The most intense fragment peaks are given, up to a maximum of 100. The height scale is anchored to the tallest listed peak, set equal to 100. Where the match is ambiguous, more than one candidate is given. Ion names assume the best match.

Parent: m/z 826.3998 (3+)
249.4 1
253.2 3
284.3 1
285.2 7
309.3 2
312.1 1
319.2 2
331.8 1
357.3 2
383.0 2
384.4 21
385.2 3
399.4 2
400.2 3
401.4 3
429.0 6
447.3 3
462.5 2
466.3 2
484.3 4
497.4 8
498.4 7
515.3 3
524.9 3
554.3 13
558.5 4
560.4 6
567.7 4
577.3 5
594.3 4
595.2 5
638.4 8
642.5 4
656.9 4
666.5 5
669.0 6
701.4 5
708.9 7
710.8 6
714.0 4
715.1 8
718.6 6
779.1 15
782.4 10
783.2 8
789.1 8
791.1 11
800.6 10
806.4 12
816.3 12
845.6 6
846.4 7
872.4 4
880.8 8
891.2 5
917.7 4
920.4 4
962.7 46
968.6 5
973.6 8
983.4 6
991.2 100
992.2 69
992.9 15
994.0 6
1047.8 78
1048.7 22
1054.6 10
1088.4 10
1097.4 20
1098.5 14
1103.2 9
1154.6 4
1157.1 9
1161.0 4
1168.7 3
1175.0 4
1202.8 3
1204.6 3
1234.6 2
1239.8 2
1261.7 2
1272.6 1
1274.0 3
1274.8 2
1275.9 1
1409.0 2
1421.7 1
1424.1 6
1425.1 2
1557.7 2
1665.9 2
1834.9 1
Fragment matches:
  319.2 y3
  595.2 y5
  429.0 y7^2
  1204.6 y10
  638.4 y11^2
  816.3 y14^2
  962.7 y16^2
  991.2 y17^2
  1047.8 y18^2
  1097.4 y19^2
  285.2 b3
  384.4 b4
  497.4 b5
  554.3 b6
  846.4 b8
  1202.8 b11
  577.3 y5-18
  779.1 y13-18^2
  656.9 b13-18^2
  1157.1 b21-18^2
  1088.4 y19-18^2 or y19-17^2
Candidate peptides:
1. (carb)-GALVLGYEGWLAGYQM(ox)NFETAK, good, 85%
Molecular formula: C113H165N27O34S
Share of listed intensity explained: 48%
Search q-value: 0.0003
From protein: Non-selective voltage-gated ion channel VDAC1 (VDAC1, P21796)
Position in protein: 140-161
Species: Homo sapiens
Observed mass: 2476.178 Da

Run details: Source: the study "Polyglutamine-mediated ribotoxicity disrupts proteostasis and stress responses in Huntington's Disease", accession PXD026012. The study covers Homo sapiens and Mus musculus. The digesting enzyme was trypsin. Fragment tolerance: 0.5 m/z.